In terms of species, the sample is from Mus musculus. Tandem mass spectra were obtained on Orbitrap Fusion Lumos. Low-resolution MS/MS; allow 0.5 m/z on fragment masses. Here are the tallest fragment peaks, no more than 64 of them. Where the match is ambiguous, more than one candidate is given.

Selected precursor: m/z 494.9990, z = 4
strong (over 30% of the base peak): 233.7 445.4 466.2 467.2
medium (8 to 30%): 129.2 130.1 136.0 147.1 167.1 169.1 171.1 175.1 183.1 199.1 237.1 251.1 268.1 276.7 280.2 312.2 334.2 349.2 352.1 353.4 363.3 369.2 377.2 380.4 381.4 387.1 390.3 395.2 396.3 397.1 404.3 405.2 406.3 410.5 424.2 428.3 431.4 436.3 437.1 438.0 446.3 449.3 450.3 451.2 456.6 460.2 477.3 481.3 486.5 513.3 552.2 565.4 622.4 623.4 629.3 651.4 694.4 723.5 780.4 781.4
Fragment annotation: 175.1 y1 | 312.2 y2 | 369.2 y3 | 466.2 y4 | 233.7 y4^2+ | 565.4 y5 | 622.4 y6 | 723.5 y7 | 169.1 b2 | 268.1 b3 | 552.2 b5 | 276.7 b5^2+ | 651.4 b6 | 780.4 b7 | 352.1 y3-NH3 | 445.4 y9-H3PO4^2+ | 629.3 b12-H3PO4^2+ | 377.2 a4 | 467.2 y4 iso1
Peptide: APVHFVEPLS(ph)PTGVPGHR
Reliability: 0.95
Formula: C87H134N25O26P
Calculated mass: 1975.9669 Da
Precursor mass error: -0.0 ppm
Explained intensity: 46%
Taxon: Mus musculus
Observed mass: 1975.967 Da